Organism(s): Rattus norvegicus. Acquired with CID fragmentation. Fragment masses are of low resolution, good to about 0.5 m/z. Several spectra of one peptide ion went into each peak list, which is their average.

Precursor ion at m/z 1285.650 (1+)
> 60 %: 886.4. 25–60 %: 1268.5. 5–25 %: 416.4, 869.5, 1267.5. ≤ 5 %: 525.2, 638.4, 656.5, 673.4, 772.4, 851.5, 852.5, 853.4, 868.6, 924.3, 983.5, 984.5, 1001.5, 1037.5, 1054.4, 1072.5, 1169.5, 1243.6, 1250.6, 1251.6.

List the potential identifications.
{"VNADNVGAEALGR": 0.99}

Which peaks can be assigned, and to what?
886.4 y9, 1268.5 prec-NH3, 1267.5 prec-H2O, 869.5 y9-NH3, 1072.5 y11, 772.4 y8, 1001.5 y10, 673.4 y7

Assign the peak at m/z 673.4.
The ion at m/z 673.4 is y7, corresponding to the last 7 residues (GAEALGR), charge 1+.

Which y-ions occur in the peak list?
y7, y8, y9, y10 and y11.

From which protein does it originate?
Hemoglobin subunit beta-2 (P11517), residues 19 to 31.